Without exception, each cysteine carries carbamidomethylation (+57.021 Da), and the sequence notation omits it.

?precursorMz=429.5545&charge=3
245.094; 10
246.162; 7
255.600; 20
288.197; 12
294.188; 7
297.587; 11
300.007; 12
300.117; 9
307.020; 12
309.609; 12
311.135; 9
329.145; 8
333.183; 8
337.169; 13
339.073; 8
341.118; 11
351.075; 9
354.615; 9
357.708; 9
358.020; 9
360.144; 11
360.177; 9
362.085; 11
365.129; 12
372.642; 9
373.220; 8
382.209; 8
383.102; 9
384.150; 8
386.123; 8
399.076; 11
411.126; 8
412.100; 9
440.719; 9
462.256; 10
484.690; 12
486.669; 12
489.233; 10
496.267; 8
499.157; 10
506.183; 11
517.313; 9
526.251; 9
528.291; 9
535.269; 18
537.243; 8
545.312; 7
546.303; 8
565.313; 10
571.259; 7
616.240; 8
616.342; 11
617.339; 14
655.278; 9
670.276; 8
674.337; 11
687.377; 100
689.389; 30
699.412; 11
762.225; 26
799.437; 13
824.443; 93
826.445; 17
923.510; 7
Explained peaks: y4 (545.312) | y5 (616.342) | y6 (687.377) | y7 (824.443) | y8 (923.510) | y8^2 (462.256) | b2-H2O (245.094) | internal-AQE-H2O (311.135) | internal-AQE (329.145)
Plausible peptides: {"FDTVHAAQELR": "99%"}
Modified residues: none; Calculated mass: 1285.6415 Da; Precursor mass error: +0.1 ppm; Cleavages seen: 5 of 10; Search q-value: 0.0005; Species: Caulobacter vibrioides; Measured neutral mass: 1285.642 Da

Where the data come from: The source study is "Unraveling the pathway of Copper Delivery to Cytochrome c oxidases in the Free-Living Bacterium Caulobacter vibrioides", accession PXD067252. The specimen is from Caulobacter vibrioides NA1000. Experimental condition: strain: NA1000; material: whole cells. Enzyme: trypsin. Instrument | timsTOF Pro.